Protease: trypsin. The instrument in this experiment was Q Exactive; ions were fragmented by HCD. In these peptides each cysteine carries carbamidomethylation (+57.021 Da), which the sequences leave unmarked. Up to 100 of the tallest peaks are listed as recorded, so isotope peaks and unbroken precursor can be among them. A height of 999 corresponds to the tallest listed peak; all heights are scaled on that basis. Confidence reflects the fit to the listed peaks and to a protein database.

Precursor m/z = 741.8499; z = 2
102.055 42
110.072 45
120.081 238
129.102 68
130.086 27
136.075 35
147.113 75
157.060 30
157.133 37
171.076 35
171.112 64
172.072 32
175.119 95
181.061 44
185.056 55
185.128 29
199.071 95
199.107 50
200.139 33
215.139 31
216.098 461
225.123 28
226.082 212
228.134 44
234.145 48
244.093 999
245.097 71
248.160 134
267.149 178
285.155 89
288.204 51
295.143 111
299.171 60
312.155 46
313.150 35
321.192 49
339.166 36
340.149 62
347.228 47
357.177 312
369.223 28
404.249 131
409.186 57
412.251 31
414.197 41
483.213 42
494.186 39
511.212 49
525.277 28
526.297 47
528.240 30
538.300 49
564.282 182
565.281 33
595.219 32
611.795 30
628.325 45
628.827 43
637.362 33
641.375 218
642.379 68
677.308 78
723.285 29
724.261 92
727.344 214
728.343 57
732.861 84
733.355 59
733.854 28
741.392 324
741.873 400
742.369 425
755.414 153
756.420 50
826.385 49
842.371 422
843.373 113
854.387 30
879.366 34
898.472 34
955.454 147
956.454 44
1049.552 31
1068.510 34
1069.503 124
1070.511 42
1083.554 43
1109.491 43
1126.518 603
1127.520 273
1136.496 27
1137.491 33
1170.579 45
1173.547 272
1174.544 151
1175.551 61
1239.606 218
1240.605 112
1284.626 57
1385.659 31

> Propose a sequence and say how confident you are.
NEIGNIDYCGVTK (prob. 0.99)

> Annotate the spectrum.
y1 147.113 | y2 248.160 | y3 347.228 | y4 404.249 | y5 564.282 | y6 727.344 | y7 842.371 | y8 955.454 | y9 1069.503 | y10 1126.518 | y11 1239.606 | b2 244.093 | b3 357.177 | b4 414.197 | b5 528.240 | y1-H2O 129.102 | y1-NH3 130.086 | y10-NH3 1109.491 | y11-NH3++ 611.795 | b2-H2O 226.082 | b3-H2O 339.166 | b3-NH3 340.149 | b5-NH3 511.212 | a2 216.098 | IG internal 171.112 | GN internal 172.072 | NI-CO internal 200.139 | NI internal 228.134 | IGN internal 285.155 | imm(E) 102.055 | imm(Y) 136.075 | b2 M+1 245.097 | y5 M+1 565.281 | y6 M+1 728.343 | y7 M+1 843.373 | y8 M+1 956.454 | y9 M+1 1070.511 | y10 M+1 1127.520 | y11 M+1 1240.605